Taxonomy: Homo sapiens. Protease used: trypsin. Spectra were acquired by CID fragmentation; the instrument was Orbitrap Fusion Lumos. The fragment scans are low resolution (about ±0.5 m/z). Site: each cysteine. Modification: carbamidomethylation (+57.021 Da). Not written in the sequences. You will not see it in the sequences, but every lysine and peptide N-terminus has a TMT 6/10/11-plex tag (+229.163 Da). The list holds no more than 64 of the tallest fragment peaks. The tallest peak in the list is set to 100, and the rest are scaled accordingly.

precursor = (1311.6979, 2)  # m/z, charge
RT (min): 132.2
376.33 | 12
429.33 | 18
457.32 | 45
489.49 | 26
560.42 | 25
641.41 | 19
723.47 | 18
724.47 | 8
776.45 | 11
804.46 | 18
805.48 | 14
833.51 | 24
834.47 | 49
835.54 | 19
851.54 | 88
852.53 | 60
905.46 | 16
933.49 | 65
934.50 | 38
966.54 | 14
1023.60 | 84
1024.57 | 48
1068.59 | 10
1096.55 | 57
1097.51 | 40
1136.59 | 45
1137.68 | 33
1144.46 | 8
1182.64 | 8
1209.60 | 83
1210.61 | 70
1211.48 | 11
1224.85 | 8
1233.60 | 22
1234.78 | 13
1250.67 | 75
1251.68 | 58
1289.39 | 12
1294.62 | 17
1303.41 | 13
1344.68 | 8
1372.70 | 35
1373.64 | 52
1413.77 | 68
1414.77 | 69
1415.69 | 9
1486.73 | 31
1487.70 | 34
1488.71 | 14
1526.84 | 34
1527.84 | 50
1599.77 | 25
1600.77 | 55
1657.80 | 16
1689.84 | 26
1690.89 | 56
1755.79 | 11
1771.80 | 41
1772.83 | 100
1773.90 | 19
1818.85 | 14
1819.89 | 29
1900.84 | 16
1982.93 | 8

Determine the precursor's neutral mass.
2621.381 Da [(m/z − 1.00728) × 2].

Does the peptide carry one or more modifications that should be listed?
None.

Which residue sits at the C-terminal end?
Lysine, written K.

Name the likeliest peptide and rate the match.
NLPSYEYLYNLGDQYALK
P(correct): 99%
Not ruled out: nothing close

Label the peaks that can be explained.
y1 = 376.33, a2 = 429.33, b2 = 457.32, y2 = 489.49, y3 = 560.42, b4 = 641.41, y4 = 723.47, y4 M+1 = 724.47, a5 = 776.45, b5 = 804.46, y5-H2O = 833.51, y5-NH3 = 834.47, y5-NH3 M+1 = 835.54, y5 = 851.54, y5 M+1 = 852.53, a6 = 905.46, b6 = 933.49, b6 M+1 = 934.50, y6 = 966.54, y7 = 1023.60, y7 M+1 = 1024.57, a7 = 1068.59, b7 = 1096.55, b7 M+1 = 1097.51, y8 = 1136.59, y8 M+1 = 1137.68, b8 = 1209.60, b8 M+1 = 1210.61, y9-NH3 = 1233.60, y9-NH3 M+1 = 1234.78, y9 = 1250.67, y9 M+1 = 1251.68, a9 = 1344.68, b9 = 1372.70, y10 = 1413.77, y10 M+1 = 1414.77, b10 = 1486.73, b10 M+1 = 1487.70, y11 = 1526.84, b11 = 1599.77, y12 = 1689.84, b13 = 1771.80, y13 = 1818.85

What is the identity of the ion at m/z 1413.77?
m/z 1413.77 represents y10, namely the last 10 residues (YNLGDQYALK), charge 1+.